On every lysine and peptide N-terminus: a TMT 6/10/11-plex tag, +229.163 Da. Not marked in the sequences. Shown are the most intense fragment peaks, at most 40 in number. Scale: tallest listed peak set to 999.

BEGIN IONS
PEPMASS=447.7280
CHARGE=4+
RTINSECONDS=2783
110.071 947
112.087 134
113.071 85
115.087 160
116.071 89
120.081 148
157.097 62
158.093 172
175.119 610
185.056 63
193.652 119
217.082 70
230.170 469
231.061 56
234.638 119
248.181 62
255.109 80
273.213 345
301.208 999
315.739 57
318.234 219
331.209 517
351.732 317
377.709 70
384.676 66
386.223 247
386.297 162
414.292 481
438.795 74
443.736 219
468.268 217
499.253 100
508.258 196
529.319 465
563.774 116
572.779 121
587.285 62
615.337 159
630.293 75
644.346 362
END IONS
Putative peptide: AIDDEEDRFHGVR
Assignment confidence: 0.99
Mods: only the fixed ones; Formula: C73[13C]4H119N22[15N]O26; Error: +1.6 ppm; Explained intensity: 84%; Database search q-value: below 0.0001; Species: Homo sapiens; Order taken from the database: G11-V12
Explained peaks:
301.208	b1+
110.071	Imm-H
175.119	y1+
331.209	y3+
414.292	b2+
230.170	cleaved tag
529.319	b3+
644.346	b4+
273.213	a1+
386.223	y6++
443.736	y7++
468.268	y4+
508.258	y8++
158.093	y1-NH3+
386.297	a2+
615.337	y5+
120.081	Imm-F
112.087	Imm-R-NH3
572.779	y9++
234.638	y4++
563.774	y9-H2O++
499.253	y8-H2O++
630.293	y10++
377.709	y6-NH3++
587.285	b8++
157.097	internal GV
231.061	internal DD

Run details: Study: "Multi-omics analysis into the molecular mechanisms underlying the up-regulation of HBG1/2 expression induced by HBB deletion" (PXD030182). Biological source: Homo sapiens. Experimental condition: strain: HUDEP2; material: cells; mixed conditions: wild type and HBB knockout. The protease here was trypsin. Instrument: LTQ Orbitrap; fragmentation: HCD.